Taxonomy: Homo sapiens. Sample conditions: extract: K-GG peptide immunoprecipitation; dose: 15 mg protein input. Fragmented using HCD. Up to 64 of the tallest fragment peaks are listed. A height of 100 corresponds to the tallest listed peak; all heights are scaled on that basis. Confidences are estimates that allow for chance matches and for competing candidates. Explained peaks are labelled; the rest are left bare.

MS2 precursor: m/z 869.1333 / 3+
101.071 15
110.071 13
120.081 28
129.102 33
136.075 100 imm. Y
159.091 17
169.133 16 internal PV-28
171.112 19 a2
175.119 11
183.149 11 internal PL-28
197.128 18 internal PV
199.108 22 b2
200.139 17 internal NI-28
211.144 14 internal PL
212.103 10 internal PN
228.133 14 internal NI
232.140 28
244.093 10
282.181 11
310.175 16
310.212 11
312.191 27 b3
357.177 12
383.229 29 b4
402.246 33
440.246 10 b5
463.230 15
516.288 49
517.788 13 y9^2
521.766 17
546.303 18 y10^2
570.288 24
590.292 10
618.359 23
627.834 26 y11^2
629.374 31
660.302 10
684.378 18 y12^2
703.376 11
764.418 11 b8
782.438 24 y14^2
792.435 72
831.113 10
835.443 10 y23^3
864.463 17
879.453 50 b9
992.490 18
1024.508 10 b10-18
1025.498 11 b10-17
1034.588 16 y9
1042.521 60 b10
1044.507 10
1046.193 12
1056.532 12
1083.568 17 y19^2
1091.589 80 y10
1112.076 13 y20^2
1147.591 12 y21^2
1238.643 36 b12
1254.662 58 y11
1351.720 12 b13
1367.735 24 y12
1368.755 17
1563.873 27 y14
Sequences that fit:
1) TPLAGPNIDYPVLYGKYLN(deam)GLGRL - 0.90
Molecular formula: C122H189N29O34
Calculated monoisotopic mass: 2604.3952 Da
Precursor mass error: -6.6 ppm
Intensity explained: 59%
Bond coverage: 12 of 23
Observed mass: 2604.378 Da
Residues the ladder does not order: P6-I8, P11-V12, K16-L24